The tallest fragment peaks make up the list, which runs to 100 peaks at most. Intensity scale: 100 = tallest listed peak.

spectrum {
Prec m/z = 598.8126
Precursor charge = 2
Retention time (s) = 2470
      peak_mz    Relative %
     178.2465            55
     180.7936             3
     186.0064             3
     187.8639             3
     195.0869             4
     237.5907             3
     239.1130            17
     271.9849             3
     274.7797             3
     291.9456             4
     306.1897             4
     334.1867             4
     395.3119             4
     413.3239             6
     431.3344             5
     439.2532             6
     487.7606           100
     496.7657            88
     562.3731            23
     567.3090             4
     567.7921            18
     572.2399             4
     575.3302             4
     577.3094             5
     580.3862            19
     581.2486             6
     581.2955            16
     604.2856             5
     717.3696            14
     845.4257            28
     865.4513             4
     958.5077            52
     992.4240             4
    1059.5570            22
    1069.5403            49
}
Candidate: HTIQIRQDW (0.99)
Elemental formula: C53H81N17O15
Calculated monoisotopic mass: 1195.6098 Da
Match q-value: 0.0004
Organism: Homo sapiens
Precursor neutral mass: 1195.611 Da
Order taken from the database: R6-Q7
Assignments:
604.2856 → y4
717.3696 → y5
845.4257 → y6
958.5077 → y7
1059.5570 → y8
239.1130 → b2
439.2532 → b7++
496.7657 → b8++
334.1867 → b3-H2O
575.3302 → b5-H2O
487.7606 → b8-H2O++

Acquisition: The sample derives from Homo sapiens. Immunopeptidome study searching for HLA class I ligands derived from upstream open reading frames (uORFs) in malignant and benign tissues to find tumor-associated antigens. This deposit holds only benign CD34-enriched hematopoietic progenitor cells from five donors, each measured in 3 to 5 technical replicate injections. Enzyme field: none; sample not digested. For these spectra the fragmentation method was CID.